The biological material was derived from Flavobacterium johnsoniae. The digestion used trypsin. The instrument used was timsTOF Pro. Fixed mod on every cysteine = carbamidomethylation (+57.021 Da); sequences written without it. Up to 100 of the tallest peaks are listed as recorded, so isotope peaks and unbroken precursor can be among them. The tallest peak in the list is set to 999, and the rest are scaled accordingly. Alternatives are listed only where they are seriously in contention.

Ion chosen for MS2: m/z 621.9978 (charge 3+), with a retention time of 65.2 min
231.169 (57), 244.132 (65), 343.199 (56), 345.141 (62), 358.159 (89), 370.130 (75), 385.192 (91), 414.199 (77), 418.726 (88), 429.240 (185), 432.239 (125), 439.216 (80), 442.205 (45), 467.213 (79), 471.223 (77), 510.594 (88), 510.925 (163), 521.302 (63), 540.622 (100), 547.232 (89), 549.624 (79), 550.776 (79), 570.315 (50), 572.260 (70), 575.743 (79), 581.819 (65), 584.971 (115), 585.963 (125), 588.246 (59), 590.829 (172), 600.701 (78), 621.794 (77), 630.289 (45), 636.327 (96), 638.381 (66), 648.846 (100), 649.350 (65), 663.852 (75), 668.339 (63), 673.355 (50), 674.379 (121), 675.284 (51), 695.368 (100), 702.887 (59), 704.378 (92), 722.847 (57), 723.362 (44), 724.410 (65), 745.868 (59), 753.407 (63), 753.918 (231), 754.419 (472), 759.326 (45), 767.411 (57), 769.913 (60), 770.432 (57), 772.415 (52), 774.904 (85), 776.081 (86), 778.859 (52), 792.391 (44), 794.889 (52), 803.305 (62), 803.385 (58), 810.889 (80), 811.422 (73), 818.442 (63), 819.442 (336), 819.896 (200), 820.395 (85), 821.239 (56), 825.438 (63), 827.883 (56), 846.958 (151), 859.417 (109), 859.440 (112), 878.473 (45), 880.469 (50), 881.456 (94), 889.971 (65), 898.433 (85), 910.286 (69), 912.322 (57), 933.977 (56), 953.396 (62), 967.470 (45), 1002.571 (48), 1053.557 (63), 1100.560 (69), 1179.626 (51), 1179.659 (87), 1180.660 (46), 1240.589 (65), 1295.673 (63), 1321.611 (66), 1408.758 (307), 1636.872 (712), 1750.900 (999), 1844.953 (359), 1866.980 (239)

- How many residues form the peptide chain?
  It has 16 residues.

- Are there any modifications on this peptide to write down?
  No, there is none to report.

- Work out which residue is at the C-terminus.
  That is lysine (K).

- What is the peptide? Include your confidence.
  1. IDEVLDKVGMKDFLNK - near certain

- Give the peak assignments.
  521.302  y4
636.327  y5
1179.659  y10
704.378  y12²⁺
753.918  y13²⁺
818.442  y14²⁺
1750.900  y15
358.159  b3
570.315  b5
1100.560  b10
550.776  b10²⁺
745.868  b13²⁺
859.440  b15²⁺
244.132  y2-NH3
581.819  y10-NH3²⁺
695.368  y12-H2O²⁺
439.216  b4-H2O
1180.660  y10+i

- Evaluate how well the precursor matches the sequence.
  The computed m/z is 622.0010; the error is therefore -5.2 ppm.

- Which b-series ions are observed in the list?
  b3, b5, b10, b13 and b15.

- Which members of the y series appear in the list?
  y4, y5, y10, y12, y13, y14 and y15.

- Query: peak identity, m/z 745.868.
  The ion at m/z 745.868 is b13²⁺, corresponding to the first 13 residues (IDEVLDKVGMKDF), charge 2+.